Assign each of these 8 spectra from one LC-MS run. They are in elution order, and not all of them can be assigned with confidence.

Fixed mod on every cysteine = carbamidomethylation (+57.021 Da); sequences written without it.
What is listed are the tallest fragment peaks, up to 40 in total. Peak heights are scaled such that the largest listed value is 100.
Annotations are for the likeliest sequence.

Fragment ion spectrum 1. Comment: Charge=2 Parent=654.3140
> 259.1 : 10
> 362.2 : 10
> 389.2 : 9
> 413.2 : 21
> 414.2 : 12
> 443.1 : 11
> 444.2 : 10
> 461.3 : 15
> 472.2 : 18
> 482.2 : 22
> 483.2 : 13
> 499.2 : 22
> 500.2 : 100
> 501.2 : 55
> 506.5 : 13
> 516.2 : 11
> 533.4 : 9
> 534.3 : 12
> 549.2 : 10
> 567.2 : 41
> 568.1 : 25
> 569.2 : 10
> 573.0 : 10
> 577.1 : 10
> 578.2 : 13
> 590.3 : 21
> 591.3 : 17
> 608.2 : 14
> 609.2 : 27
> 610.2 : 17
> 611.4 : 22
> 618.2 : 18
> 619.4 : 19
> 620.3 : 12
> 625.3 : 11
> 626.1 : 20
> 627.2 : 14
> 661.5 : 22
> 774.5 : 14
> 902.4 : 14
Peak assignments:
b3-NH3	389.2
y4	461.3
b4-H2O or y9++	516.2
b4	534.3
y10++	573.0
y5	590.3
y6	661.5
y7	774.5
y8	902.4
Peptide call: YNQQLAEENAK (almost certain, 99%)
Mass error: -1.4 ppm
Source protein: Dynein heavy chain (TCDM_06634, V5AWC6)
Protein's organism: Trypanosoma cruzi
Precursor neutral mass: 1306.613 Da

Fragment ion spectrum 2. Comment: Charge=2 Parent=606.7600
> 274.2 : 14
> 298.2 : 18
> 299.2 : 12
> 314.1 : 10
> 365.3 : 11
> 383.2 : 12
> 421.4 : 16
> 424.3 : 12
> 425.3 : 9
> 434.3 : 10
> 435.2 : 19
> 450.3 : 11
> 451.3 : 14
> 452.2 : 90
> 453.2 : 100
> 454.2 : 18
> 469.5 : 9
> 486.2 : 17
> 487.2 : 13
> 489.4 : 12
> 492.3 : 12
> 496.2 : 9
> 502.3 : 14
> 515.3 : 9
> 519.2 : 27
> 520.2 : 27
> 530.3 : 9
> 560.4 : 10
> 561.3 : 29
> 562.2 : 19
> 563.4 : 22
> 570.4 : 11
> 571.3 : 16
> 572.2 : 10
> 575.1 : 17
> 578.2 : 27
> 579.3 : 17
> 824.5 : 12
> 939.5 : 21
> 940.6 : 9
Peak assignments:
b2	274.2
y3	421.4
y4	492.3
y9++	563.4
y7	824.5
y8	939.5
y8 isotope	940.6
Peptide call: SWDGM[Oxidation]QAVM[Oxidation]R (highly likely, 90%)
Mass error: -0.7 ppm
Source protein: Uncharacterized protein (TCDM_07430, V5AUM8)
Protein's organism: Trypanosoma cruzi
Precursor neutral mass: 1211.505 Da

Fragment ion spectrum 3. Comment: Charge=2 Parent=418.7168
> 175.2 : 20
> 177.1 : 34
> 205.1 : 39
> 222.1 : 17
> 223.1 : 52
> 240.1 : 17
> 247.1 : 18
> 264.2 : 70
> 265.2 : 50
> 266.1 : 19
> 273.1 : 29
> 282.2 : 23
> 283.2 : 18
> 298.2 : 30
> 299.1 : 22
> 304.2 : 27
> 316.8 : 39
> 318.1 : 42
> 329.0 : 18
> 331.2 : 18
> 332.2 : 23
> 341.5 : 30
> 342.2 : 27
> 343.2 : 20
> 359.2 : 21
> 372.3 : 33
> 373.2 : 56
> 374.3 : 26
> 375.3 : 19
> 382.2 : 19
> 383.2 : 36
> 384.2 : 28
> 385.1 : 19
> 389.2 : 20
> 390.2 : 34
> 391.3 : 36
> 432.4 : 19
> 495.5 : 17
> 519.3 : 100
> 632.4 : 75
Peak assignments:
y1	175.2
a2	177.1
b2	205.1
y2	304.2
y5++	316.8
b3	318.1
y6++	390.2
y3	432.4
y4	519.3
y5	632.4
Peptide call: GFLSQER (almost certain, 99%)
Mass error: +0.3 ppm
Source protein: C2H2-type domain-containing protein (TCDM_03018, V5BKE4)
Protein's organism: Trypanosoma cruzi
Precursor neutral mass: 835.419 Da

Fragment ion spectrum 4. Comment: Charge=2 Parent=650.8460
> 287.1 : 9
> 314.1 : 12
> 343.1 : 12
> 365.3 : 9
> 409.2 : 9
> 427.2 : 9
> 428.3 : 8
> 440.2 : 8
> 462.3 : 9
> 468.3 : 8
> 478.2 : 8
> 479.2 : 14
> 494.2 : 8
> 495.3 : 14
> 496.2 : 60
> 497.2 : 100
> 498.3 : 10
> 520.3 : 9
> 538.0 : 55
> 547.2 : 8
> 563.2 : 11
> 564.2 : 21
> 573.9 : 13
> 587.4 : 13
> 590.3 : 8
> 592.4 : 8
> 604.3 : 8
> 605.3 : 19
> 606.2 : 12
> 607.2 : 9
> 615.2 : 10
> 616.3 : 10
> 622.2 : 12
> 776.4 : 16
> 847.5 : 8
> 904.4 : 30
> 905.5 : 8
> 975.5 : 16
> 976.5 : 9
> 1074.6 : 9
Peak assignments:
y2-NH3	287.1
y4	462.3
y11++	538.0
y5	590.3
y7	776.4
y8	847.5
y9	904.4
y9 isotope	905.5
y10	975.5
y10 isotope	976.5
y11	1074.6
Peptide call: LIVAGAEGQSAER (almost certain, 99%)
Mass error: -0.6 ppm
Source protein: Uncharacterized protein (TCDM_10686, V5B2B3)
Protein's organism: Trypanosoma cruzi
Precursor neutral mass: 1299.677 Da

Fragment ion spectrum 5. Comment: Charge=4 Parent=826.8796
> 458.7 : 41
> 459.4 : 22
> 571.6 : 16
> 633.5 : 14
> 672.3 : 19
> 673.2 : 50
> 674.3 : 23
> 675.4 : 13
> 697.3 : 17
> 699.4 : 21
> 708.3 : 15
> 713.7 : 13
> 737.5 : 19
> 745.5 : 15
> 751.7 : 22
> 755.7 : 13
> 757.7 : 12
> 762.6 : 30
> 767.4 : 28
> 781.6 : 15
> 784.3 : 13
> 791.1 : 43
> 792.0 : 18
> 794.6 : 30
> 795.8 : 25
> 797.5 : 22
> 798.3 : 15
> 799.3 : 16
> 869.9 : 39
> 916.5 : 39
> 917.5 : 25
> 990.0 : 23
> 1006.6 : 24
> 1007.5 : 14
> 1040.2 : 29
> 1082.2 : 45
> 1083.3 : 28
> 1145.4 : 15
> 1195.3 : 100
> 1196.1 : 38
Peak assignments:
y9++	458.7
y6	633.5
b6	699.4
y7	762.6
y21+++	767.4
y9	916.5
y9 isotope	917.5
b9	1006.6
b9 isotope	1007.5
b19++	1082.2
b21++	1195.3
Peptide call: NHVGYQPPLPESEVKEQDDPEPGESAGENR (about even, 60%)
Precursor neutral mass: 3303.489 Da

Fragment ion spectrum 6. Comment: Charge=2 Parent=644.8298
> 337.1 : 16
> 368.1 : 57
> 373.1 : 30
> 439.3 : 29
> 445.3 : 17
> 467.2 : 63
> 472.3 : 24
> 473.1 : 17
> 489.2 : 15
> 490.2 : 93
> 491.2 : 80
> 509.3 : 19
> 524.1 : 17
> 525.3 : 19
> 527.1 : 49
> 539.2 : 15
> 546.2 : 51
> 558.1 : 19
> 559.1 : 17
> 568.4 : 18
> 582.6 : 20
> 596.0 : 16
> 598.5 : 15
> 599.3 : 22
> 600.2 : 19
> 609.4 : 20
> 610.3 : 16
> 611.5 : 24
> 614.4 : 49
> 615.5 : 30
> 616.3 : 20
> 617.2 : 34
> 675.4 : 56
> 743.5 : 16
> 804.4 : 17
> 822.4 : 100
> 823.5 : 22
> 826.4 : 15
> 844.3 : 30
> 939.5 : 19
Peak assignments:
b3	368.1
a4	439.3
y4	445.3
b4	467.2
y9++	525.3
y5	546.2
b5	614.4
y6	675.4
y7-H2O	804.4
y7	822.4
y7 isotope	823.5
b7-H2O	826.4
b7	844.3
b8-H2O	939.5
Peptide call: [Gln->pyro-Glu]-QQQVFETLQGK (almost certain, 99%)
Mass error: -0.7 ppm
Source protein: T-complex protein 1 subunit epsilon (TCDM_04420, V5DHJ5)
Protein's organism: Trypanosoma cruzi
Precursor neutral mass: 1287.645 Da

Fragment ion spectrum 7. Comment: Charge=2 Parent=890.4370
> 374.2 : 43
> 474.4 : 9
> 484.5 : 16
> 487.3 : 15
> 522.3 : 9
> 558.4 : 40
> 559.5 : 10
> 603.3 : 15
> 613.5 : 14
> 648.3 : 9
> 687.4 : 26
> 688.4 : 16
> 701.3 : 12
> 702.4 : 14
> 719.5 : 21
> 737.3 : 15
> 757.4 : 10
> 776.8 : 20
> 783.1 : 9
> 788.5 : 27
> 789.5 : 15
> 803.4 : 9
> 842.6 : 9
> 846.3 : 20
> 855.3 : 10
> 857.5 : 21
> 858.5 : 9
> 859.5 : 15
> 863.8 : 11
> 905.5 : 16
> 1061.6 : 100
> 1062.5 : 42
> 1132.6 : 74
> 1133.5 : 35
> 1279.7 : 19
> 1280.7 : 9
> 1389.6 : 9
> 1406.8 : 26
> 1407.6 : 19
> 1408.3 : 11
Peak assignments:
y3	374.2
y4	487.3
y9-H2O++	522.3
y5	558.4
y5 isotope	559.5
b6	648.3
y6	687.4
b7-H2O	701.3
b7-NH3	702.4
b7	719.5
y7	788.5
y7 isotope	789.5
y8-H2O	857.5
b8	905.5
y9	1061.6
y9 isotope	1062.5
y10	1132.6
y10 isotope	1133.5
y11	1279.7
y11 isotope	1280.7
b13-NH3	1389.6
b13	1406.8
b13 isotope	1407.6
Peptide call: LDTGNFAWSTEAIAQR (almost certain, 99%)
Mass error: +0.4 ppm
Source protein: 40S ribosomal protein S8 (TCDM_07254, V5BJK3)
Protein's organism: Trypanosoma cruzi
Precursor neutral mass: 1778.859 Da

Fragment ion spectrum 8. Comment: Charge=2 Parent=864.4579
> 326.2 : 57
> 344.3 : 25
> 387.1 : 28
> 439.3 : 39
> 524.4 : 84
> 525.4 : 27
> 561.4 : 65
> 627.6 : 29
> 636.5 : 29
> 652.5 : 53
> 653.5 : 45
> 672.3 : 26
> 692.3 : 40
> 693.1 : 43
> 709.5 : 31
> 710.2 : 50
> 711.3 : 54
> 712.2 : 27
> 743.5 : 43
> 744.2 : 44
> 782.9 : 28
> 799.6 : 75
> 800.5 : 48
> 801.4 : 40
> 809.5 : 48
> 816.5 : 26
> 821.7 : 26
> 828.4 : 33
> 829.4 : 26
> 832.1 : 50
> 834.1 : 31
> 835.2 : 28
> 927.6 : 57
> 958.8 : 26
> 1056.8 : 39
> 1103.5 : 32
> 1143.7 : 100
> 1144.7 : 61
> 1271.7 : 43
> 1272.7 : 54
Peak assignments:
b3-H2O	326.2
b3	344.3
y3	387.1
b4-H2O	439.3
y4	524.4
y4 isotope	525.4
y10-H2O++	627.6
y10++	636.5
y5	652.5
b6	672.3
y11++	693.1
y12++	743.5
y6	799.6
y6 isotope	800.5
y7	927.6
y8	1056.8
y9	1143.7
y9 isotope	1144.7
y10	1271.7
Peptide call: [Acetyl]-SLTLQSEQFQHIVR (almost certain, 99%)
Mass error: +0.6 ppm
Source protein: Putative 40S ribosomal protein S18 (C3747_73g46, A0A2V2VNS9)
Protein's organism: Trypanosoma cruzi
Precursor neutral mass: 1726.901 Da

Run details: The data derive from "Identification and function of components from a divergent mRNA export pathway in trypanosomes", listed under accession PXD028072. This sample is of Trypanosoma cruzi Dm28c origin. Sample conditions: strain: Dm28c; treatment: pull-down bait TceIF4AIII. Proteins were digested with trypsin. Note that the instrument was LTQ Orbitrap XL ETD. The fragment scans are low resolution (about ±0.5 m/z).